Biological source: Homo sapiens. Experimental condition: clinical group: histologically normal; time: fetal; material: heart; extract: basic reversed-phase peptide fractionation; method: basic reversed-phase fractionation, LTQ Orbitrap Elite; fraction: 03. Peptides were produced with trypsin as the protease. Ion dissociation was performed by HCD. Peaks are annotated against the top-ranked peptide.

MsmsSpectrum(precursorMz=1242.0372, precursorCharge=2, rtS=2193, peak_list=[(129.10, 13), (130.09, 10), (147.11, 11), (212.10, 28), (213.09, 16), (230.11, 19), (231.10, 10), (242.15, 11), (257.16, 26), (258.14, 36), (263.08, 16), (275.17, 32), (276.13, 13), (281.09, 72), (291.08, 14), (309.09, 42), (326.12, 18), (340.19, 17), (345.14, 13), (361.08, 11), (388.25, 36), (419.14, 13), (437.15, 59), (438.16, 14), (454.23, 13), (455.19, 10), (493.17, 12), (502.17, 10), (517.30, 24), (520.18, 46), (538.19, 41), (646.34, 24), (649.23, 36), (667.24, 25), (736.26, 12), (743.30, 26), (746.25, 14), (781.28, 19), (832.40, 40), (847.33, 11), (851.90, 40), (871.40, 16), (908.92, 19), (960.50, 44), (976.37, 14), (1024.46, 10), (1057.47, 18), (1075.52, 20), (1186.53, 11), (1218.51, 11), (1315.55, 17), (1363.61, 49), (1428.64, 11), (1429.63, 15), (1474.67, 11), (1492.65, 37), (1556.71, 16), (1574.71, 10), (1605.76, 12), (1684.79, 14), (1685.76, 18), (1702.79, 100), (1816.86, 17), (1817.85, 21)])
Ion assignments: y1 = 147.11; y2 = 275.17; y3 = 388.25; y4 = 517.30; y5 = 646.34; y7 = 832.40; y8 = 960.50; y9 = 1075.52; y11 = 1363.61; y12 = 1492.65; y14 = 1702.79; y14²⁺ = 851.90; y15²⁺ = 908.92; b3 = 437.15; b4 = 538.19; b5 = 667.24; b6 = 781.28; y1-H2O = 129.10; y1-NH3 = 130.09; y2-H2O = 257.16; y2-NH3 = 258.14; y14-H2O = 1684.79; y14-NH3 = 1685.76; b3-H2O = 419.14; b4-H2O = 520.18; b5-H2O = 649.23; int NP = 212.10; int Q(+0.98)T-H2O = 213.09; int Q(+0.98)T = 231.10; int LQ = 242.15; int PLE = 340.19; int TEN = 345.14; int ENPL = 454.23; int PLEC(+57.02)QD = 743.30
Peptide call: C(+57.02)FQ(+0.98)TENPLEC(+57.02)QDKGEEELQK
Conf.: very strong
Mods: carbamidomethylation on C1, deamidation on Q3 and carbamidomethylation on C10; Precursor mass error: -1.2 ppm; Share of listed intensity explained: 66%; Backbone bonds with an ion: 14 of 19; Neutral mass: 2482.060 Da; Residues the ladder does not order: C1-Q3, P7-L8, C10-Q11, G14-E15